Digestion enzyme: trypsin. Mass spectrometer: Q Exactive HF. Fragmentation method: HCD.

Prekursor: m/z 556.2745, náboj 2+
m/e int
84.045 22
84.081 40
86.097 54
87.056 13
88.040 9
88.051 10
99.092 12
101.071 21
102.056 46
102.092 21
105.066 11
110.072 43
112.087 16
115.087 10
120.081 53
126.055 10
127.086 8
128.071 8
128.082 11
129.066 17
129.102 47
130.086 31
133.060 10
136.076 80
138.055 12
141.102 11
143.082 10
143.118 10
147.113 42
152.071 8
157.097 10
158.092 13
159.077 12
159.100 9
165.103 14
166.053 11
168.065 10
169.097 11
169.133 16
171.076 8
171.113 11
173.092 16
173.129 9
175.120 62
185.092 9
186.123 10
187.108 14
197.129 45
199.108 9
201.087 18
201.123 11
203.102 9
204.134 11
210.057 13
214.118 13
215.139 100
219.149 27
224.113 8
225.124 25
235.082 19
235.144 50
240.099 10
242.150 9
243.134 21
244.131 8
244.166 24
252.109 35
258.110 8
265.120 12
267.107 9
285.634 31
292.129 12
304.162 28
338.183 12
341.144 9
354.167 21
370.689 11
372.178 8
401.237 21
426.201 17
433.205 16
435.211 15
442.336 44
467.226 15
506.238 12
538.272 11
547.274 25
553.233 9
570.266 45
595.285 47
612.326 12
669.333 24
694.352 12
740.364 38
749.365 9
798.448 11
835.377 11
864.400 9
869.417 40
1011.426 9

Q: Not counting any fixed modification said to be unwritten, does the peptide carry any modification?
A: Negative.

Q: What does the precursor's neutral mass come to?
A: 1110.534 Da, obtained as 2 × (m/z − 1.00728).

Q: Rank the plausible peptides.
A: EIEAVHEER, almost certain

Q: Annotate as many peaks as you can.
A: 84.045 imm(E-H2O), 86.097 imm(L/I), 102.056 a1, 110.072 imm(H), 112.087 imm(R-NH3), 158.092 y1-NH3, 175.120 y1, 215.139 a2, 225.124 b2-H2O, 243.134 b2, 285.634 y4++, 304.162 y2, 354.167 b3-H2O, 370.689 y6++, 372.178 b3, 426.201 y7-H2O++, 433.205 y3, 435.211 y7++, 547.274 p-H2O++, 553.233 y4-NH3, 570.266 y4, 669.333 y5, 740.364 y6, 869.417 y7

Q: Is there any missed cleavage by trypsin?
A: None present.

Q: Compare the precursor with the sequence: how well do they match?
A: Calculation gives m/z 556.2726, hence an error of +3.5 ppm.